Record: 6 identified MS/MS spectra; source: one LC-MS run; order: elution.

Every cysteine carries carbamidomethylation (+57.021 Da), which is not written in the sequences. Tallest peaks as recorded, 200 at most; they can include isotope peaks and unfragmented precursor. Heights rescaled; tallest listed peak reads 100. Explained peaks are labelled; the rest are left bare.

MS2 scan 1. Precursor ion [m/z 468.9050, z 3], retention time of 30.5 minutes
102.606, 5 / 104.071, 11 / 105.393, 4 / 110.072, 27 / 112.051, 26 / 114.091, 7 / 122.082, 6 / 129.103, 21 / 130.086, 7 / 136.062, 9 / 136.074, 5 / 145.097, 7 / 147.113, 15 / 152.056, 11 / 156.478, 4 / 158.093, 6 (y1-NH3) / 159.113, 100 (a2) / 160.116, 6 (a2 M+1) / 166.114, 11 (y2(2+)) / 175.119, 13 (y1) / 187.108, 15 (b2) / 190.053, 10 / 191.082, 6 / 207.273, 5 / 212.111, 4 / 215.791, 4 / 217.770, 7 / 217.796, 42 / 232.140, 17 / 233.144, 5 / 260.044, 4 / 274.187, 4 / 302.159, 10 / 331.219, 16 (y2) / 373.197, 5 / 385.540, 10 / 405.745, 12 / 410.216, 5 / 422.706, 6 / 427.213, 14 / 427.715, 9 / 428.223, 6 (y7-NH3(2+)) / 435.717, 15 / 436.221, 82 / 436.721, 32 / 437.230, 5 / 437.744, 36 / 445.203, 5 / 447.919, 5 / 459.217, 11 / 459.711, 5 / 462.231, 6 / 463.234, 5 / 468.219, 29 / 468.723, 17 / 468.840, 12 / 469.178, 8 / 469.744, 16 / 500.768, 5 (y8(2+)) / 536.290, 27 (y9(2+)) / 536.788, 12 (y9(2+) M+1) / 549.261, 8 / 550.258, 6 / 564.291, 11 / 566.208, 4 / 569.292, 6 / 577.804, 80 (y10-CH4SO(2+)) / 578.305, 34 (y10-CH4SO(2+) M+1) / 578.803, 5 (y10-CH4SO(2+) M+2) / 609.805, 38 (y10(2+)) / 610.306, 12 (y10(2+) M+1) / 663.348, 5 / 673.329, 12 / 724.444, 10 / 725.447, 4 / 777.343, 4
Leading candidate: SVM(+15.99)AQQANIDRR
Probability correct: 0.90
Other candidates: none

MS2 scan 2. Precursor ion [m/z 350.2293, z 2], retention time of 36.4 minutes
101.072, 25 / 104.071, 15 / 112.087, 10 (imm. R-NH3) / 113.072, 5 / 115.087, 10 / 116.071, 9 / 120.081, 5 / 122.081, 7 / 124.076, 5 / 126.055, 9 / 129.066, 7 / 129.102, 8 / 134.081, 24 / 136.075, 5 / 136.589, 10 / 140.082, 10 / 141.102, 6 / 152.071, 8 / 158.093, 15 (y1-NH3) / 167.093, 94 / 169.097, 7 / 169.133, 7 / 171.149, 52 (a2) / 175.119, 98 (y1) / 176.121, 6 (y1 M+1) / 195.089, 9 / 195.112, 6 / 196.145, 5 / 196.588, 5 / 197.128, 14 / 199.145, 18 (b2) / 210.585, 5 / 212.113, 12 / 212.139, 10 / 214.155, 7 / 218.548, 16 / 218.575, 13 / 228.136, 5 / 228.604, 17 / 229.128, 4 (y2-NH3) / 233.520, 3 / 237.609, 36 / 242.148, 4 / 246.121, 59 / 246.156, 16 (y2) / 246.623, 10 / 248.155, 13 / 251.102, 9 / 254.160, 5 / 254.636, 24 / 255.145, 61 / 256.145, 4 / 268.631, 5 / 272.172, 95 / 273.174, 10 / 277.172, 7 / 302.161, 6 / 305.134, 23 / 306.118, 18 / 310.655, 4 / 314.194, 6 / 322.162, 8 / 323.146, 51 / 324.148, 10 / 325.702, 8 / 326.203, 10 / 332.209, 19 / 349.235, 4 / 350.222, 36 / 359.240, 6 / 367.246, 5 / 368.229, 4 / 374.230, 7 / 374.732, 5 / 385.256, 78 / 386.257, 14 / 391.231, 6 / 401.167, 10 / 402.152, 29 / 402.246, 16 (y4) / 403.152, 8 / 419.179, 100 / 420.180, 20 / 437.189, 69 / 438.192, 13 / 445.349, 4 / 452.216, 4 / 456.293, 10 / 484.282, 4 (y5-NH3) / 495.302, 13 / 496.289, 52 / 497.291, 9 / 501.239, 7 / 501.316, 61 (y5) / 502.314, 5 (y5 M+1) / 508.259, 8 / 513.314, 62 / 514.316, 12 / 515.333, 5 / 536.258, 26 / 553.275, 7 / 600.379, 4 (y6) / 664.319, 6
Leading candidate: VVVGVAR
Probability correct: 0.95
Other candidates: none

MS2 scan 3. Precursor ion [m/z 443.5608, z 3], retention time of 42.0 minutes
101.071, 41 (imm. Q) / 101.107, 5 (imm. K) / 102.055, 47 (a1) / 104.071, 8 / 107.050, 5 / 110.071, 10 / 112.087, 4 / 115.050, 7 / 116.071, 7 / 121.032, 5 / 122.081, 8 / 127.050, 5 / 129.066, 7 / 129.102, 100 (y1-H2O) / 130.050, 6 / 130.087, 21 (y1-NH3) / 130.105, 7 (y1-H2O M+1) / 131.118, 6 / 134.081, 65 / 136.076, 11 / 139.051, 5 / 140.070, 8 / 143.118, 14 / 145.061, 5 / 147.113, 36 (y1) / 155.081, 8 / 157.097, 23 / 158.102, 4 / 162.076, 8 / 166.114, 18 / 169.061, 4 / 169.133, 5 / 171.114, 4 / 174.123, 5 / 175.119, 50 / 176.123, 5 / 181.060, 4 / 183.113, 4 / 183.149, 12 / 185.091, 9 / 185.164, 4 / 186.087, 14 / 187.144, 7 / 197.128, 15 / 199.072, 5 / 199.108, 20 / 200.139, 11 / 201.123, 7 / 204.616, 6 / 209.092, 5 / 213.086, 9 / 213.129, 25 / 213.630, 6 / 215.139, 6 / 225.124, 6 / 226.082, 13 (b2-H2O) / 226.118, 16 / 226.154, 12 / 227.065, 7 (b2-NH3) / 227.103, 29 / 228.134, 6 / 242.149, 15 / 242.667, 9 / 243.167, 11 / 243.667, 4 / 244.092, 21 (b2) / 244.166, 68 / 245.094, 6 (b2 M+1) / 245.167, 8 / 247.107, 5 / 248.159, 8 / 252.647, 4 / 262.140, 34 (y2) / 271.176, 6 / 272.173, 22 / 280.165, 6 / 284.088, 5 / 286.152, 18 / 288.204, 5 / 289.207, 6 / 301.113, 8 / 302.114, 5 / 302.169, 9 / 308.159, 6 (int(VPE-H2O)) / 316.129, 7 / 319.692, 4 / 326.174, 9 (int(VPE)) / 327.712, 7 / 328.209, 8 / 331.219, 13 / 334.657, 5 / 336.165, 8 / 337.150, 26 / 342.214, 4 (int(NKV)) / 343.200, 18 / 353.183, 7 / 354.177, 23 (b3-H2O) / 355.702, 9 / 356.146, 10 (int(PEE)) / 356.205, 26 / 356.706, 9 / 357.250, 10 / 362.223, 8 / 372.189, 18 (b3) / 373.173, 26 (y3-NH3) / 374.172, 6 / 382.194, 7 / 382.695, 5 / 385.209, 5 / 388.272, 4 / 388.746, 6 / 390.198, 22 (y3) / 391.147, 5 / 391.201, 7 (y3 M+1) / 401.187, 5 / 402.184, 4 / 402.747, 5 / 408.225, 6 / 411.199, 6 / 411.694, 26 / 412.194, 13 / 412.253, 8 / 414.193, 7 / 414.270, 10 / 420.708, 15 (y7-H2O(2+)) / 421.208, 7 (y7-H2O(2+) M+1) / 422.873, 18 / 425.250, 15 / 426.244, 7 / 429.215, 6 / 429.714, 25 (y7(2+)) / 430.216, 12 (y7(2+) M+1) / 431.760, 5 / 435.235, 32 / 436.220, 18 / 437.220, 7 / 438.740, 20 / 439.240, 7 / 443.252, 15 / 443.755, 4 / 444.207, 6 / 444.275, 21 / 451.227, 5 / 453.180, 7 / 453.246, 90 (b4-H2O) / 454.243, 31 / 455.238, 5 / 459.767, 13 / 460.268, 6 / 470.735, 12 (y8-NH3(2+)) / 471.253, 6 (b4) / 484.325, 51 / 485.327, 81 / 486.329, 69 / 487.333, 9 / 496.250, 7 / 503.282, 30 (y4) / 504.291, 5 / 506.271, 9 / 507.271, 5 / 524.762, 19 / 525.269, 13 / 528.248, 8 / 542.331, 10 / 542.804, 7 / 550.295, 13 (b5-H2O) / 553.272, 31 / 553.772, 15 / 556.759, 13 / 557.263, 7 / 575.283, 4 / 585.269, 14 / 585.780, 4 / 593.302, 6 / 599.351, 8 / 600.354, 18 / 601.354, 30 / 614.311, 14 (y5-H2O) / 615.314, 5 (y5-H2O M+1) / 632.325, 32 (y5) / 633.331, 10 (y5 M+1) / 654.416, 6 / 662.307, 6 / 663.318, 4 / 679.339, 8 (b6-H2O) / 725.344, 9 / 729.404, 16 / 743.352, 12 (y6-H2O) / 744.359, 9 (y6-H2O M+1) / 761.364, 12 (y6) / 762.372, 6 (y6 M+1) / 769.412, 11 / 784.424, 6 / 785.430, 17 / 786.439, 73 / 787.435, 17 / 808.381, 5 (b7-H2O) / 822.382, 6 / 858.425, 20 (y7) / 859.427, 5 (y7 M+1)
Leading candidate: ENKVPEELQDK
Probability correct: 0.99
Other candidates: none

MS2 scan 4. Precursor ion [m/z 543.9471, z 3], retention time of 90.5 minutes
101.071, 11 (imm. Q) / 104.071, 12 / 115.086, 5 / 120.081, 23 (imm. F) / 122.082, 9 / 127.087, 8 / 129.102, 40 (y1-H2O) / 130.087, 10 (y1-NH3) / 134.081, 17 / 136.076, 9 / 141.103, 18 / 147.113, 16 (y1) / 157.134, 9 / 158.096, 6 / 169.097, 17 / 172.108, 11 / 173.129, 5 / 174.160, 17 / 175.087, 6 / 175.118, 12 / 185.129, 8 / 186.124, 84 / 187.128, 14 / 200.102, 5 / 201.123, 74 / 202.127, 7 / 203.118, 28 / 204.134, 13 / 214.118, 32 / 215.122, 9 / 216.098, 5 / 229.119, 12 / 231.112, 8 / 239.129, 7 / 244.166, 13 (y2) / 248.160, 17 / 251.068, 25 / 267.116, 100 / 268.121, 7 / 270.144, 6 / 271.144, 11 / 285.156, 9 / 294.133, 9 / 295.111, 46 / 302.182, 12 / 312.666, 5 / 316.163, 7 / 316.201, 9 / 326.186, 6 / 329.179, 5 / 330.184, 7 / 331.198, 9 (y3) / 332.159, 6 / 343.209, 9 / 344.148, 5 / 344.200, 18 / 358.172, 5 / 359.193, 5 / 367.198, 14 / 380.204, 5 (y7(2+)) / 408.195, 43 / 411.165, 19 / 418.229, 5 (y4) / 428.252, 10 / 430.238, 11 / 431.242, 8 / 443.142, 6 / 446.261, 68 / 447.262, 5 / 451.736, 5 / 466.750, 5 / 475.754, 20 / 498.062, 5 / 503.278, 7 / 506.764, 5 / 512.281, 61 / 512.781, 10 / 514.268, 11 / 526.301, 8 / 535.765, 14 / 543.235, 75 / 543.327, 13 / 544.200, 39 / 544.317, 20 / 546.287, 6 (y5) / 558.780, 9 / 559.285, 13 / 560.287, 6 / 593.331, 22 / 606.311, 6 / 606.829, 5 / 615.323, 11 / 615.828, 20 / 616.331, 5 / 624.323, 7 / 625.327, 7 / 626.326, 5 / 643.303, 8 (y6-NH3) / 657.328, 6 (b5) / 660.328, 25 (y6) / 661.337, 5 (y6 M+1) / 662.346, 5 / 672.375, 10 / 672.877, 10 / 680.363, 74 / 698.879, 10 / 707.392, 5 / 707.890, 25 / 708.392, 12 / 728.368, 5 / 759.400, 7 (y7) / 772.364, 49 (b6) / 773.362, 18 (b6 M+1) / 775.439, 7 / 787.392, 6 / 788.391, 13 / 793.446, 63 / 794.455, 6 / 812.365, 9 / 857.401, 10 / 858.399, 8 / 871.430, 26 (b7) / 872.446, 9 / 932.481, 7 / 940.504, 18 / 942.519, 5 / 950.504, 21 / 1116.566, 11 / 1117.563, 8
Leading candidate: (-17.03)-QLRFEDVVNQSSPK
Probability correct: 0.90
Other candidates: none
Apparently also in the isolation window: M(+15.99)FLSFPTTK/2 at m/z 544.28, with y2 248.160, b2 295.111, b3 408.195, y4 446.261, y5 593.331, y6 680.363, y7 793.446

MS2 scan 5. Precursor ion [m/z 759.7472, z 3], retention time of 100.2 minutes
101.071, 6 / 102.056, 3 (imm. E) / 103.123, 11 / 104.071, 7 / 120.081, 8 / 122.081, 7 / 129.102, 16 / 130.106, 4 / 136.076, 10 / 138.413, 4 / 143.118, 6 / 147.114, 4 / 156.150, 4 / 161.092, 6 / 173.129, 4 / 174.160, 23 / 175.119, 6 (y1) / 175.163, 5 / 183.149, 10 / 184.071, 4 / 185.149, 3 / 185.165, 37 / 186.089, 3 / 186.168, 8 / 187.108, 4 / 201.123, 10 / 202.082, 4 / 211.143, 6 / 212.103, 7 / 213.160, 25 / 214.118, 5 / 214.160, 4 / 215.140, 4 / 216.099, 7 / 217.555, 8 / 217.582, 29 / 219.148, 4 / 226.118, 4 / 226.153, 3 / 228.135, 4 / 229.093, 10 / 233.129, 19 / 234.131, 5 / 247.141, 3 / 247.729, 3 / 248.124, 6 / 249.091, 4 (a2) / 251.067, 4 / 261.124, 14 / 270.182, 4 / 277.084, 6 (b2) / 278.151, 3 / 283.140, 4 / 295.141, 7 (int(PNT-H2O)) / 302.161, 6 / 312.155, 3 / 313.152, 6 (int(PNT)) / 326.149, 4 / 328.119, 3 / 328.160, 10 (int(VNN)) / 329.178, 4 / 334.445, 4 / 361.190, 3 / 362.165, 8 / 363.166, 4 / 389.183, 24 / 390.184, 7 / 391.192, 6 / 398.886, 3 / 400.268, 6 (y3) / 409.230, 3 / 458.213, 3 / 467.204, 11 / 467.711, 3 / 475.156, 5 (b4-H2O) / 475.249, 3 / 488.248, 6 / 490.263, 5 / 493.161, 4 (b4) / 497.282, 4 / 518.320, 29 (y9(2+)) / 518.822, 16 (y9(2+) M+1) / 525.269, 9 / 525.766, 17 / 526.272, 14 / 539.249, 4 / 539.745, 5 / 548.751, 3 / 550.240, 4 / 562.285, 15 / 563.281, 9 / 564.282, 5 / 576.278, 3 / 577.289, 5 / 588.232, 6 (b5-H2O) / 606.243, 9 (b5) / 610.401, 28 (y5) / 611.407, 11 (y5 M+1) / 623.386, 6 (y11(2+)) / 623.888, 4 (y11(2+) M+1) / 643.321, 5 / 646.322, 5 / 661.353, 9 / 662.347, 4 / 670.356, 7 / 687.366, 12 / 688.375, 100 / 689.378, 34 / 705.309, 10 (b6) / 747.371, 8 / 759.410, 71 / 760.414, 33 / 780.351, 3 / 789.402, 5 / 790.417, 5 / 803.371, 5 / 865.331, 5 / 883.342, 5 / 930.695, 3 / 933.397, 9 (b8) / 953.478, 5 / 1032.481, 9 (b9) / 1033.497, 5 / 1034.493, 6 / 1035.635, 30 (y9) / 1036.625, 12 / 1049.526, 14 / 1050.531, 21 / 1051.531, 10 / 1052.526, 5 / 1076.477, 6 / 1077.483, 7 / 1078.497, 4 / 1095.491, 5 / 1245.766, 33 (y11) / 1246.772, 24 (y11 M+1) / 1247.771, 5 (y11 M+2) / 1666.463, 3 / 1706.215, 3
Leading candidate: M(+15.99)EDTLVNNVPLPNTLPLPKR
Probability correct: 0.99
Other candidates: none

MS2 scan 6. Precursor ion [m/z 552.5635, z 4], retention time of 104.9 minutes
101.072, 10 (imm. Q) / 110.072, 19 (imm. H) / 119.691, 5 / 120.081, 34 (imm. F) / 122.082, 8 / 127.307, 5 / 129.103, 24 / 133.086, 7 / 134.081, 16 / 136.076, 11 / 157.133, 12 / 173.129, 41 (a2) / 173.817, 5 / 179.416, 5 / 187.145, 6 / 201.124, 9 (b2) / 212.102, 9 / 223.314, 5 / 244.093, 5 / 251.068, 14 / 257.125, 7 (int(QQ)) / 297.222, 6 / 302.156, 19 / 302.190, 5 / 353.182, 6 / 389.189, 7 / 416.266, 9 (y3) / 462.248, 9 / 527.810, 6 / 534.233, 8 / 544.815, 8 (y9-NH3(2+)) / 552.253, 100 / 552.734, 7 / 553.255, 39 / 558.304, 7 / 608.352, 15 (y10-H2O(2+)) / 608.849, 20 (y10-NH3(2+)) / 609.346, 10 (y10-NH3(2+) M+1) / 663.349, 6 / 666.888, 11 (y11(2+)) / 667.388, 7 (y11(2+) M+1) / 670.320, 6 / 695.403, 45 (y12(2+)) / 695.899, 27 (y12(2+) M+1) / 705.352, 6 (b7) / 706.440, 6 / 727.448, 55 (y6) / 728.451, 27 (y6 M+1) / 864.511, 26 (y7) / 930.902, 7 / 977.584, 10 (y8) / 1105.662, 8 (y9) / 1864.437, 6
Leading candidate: SLQTGFAIGVQQLHPTLIQR
Probability correct: 0.90
Other candidates: none

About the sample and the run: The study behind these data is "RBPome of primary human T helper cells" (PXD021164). The sample derives from Homo sapiens. The sample: material: induced regulatory CD4+ T cells; treatment: UV crosslinking; extract: oligo-dT RNA interactome capture eluate, RNase treated. Digested with trypsin. Acquisition details: instrument Q Exactive HF, fragmentation HCD.